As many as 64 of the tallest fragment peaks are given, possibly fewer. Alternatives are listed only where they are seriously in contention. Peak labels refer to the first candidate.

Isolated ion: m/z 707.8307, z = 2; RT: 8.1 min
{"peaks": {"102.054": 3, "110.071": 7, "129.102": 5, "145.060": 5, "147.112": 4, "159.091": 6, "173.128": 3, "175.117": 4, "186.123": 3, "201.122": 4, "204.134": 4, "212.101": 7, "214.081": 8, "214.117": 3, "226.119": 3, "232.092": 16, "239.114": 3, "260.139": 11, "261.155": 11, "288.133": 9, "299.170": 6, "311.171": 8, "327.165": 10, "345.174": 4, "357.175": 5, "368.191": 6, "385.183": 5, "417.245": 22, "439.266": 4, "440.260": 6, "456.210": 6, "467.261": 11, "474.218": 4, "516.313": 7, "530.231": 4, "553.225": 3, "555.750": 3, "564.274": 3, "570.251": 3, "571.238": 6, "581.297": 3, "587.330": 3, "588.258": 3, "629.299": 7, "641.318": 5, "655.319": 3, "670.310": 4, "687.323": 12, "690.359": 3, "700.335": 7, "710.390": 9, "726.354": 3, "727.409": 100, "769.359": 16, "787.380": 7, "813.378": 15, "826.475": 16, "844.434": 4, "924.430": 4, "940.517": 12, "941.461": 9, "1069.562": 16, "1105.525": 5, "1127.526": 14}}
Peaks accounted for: y1 +R = 175.117; y5 = 655.319; y6 +A = 726.354; y7 +S = 813.378; y8 +Q = 941.461; y9 +W = 1127.526; y9++ = 564.274; b2 +TW = 288.133; b3 +W = 474.218; y8-NH3 = 924.430; y9-NH3++ = 555.750; b3-H2O = 456.210; a2 = 260.139; immonium E = 102.054; immonium H = 110.071; immonium W = 159.091
Best hit: TWWQSAEDVHR
Estimated confidence: confident
Mods: none
Precursor error: +3.0 ppm
Matched intensity: 20%
Cleavages seen: 6 of 10
Stretches of unproven order: T1-W2, E7-H10

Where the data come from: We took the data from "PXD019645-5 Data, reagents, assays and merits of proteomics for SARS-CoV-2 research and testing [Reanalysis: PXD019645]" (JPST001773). Protease used: trypsin. Instrument used: Orbitrap Fusion Lumos.